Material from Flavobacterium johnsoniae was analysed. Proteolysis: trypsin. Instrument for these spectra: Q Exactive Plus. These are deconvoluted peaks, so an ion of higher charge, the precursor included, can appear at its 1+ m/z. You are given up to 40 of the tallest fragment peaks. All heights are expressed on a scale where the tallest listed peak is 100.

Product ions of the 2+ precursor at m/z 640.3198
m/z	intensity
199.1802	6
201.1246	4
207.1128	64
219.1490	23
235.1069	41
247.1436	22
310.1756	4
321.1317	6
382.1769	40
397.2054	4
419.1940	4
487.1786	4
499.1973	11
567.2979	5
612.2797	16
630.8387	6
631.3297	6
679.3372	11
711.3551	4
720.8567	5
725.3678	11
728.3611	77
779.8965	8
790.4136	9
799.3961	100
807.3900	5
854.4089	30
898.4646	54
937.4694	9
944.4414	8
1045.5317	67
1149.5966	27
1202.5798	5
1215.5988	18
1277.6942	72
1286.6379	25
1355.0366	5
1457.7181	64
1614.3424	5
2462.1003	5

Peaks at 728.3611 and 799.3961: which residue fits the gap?
gap=71.0350; residue=alanine (A); residue mass=71.0371

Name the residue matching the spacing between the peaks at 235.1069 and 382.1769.
The interval measures 147.0700 and matches phenylalanine (F), residue mass 147.0684.

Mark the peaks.
207.1128 = a2, 219.1490 = int FV-CO, 235.1069 = b2, 247.1436 = int FV, 310.1756 = y2, 382.1769 = b3, 397.2054 = y3, 419.1940 = int PSFS, 728.3611 = y6, 799.3961 = y7, 898.4646 = y8, 1045.5317 = y9

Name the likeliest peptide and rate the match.
SFFVAPSFSYK, probability 99%